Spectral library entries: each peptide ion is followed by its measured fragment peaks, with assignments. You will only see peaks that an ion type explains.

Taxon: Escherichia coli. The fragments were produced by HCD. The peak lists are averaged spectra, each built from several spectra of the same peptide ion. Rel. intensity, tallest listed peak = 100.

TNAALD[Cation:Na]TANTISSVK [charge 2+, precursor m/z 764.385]
129.102	37	y1-H2O
130.087	35	y1-NH3
147.113	61	y1
188.103	9	a2
198.088	8	b2-H2O
199.072	10	b2-NH3
201.124	6	IS internal
216.098	100	b2
246.181	17	y2
257.125	8	NAA internal
269.125	6	b3-H2O
270.109	6	b3-NH3
333.214	11	y3
341.147	7	b4-NH3
358.172	16	b4
420.245	15	y4
894.395	12	b9
967.446	13	a10
977.437	8	b10-H2O
995.441	20	b10
996.459	8	b10 M+1
1039.514	7	y10-H2O
1057.515	33	y10
1167.566	7	a12
1170.598	29	y11
1195.564	6	b12
1241.637	26	y12
1254.593	19	a13
1264.576	11	b13-H2O
1282.596	12	b13
1312.674	20	y13
Confidence: 99%

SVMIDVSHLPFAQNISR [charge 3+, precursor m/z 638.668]
101.071	5	immonium Q
104.053	19	immonium M
110.071	39	immonium H
112.087	5	immonium R-NH3
120.081	41	immonium F
158.092	5	y1-NH3
159.113	100	a2
173.129	9	IS-CO internal
175.119	40	y1
187.108	33	b2
201.124	10	IS internal
225.099	14	SH internal
229.118	5	ID internal
262.152	6	y2
318.148	5	b3
338.182	5	SHL internal
466.751	5	y8++
472.251	13	y4-NH3
489.279	7	y4
617.340	9	y5
688.373	23	y6
932.495	50	y8
1045.580	6	y9
Confidence: 99%

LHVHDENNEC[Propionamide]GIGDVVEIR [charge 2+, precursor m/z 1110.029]
175.119	50	y1
223.156	9	a2
251.150	100	b2
253.093	9	HD internal
288.203	57	y2
332.208	8	b3-H2O
350.218	86	b3
352.161	11	VHD internal
417.246	24	y3
459.283	12	a4
487.277	21	b4
516.314	15	y4
602.304	29	b5
615.382	62	y5
730.409	9	y6
731.344	13	b6
787.431	44	y7
845.389	11	b7
926.421	6	y16-H2O++
926.912	15	y16-NH3++
935.424	69	y16++
957.539	26	y9
959.426	9	b8
984.959	47	y17++
1053.490	27	y18++
1088.479	16	b9
1101.030	27	prec-H2O++
1101.523	65	prec-NH3++
1131.583	33	y10
1260.618	14	y11
1374.663	16	y12
1432.624	13	b12
1488.710	22	y13
1600.729	8	y14-NH3
1604.670	14	b14
1617.750	27	y14
1715.755	5	y15-NH3
1732.782	41	y15
1869.846	41	y16
1968.908	11	y17
Confidence: 99%